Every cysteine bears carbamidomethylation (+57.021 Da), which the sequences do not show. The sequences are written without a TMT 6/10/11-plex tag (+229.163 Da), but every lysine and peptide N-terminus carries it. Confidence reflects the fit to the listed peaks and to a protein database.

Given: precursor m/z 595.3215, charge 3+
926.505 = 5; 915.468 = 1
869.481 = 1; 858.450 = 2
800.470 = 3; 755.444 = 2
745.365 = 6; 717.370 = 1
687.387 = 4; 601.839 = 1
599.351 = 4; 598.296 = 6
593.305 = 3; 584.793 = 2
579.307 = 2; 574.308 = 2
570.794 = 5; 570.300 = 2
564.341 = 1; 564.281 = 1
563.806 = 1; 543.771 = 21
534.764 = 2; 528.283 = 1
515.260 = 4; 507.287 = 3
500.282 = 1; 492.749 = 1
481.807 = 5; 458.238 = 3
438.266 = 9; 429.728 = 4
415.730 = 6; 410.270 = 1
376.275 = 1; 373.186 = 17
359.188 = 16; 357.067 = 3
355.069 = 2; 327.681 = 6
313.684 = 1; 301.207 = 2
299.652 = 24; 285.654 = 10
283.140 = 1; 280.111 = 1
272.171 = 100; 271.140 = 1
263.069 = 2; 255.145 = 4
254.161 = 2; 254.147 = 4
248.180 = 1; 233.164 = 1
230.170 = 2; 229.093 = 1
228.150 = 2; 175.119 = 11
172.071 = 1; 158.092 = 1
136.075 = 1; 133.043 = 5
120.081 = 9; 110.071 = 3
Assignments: 175.119 = y1+ +R; 272.171 = y2+ +P; 500.282 = y4+ +LD; 599.351 = y5+ +V; 755.444 = y7+ +GV; 869.481 = y8+ +N; 926.505 = y9+ +G; 301.207 = b1+ +A; 438.266 = b2+ +H; 598.296 = b3+ +C; 299.652 = b3++; 745.365 = b4+ +F; 373.186 = b4++; 858.450 = b5+ +I; 429.728 = b5++; 915.468 = b6+ +G; 458.238 = b6++; 515.260 = b7++ +N; 543.771 = b8++ +G; 593.305 = b9++ +V; 158.092 = y1-NH3+; 254.161 = y2-H2O+; 255.145 = y2-NH3+; 534.764 = b8-H2O++; 584.793 = b9-NH3++; 410.270 = a2+; 570.300 = a3+; 717.370 = a4+; 172.071 = internal GN; 229.093 = internal GNG; 271.140 = internal NGV; 110.071 = immonium H; 120.081 = immonium F; 133.043 = immonium C(cam); 230.170 = tag ion
Leading candidate: AHCFIGNGVVLDPR (99%)
Theoretical neutral mass: 1782.9402 Da | Precursor error: +1.4 ppm | Explained intensity: 75% | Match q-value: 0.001 | From protein: Adenylosuccinate synthetase (purA, A0ABX6NJT5) | Residues: 64-77 | Protein's organism: Oceanidesulfovibrio marinus | Neutral mass: 1782.943 Da | Order not shown by the fragments: L11-D12

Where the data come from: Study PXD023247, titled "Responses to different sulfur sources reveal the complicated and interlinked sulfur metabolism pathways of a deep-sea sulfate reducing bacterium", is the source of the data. Sample organism: Oceanidesulfovibrio marinus. Sample details: run type: fraction series; strain: CS1; material: cells. Proteins were subjected to digestion with trypsin. The instrument was Q Exactive Plus, and the fragmentation method was HCD.